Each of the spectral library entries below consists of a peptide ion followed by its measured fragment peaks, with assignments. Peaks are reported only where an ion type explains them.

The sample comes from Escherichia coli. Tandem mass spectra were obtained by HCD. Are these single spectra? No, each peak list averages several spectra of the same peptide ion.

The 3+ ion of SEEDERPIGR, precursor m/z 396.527
[112.087 693] <R-NH3 immonium>
[158.092 878] <y1-NH3>
[171.111 691] <internal IG>
[175.118 2417] <y1>
[189.086 4917] <a2>
[199.071 478] <b2-H2O>
[217.080 1893] <b2>
[232.140 958] <y2>
[286.150 693] <internal ER>
[299.691 1859] <y5^2>
[345.219 632] <y3>
[355.206 1161] <y6-H2O^2>
[364.212 9999] <y6^2>
[421.727 2113] <y7^2>
[442.275 3188] <y4>
[477.241 1860] <y8-H2O^2>
[486.246 7626] <y8^2>
[541.765 1247] <y9-H2O^2>
[550.768 2278] <y9^2>
Probability correct: 0.99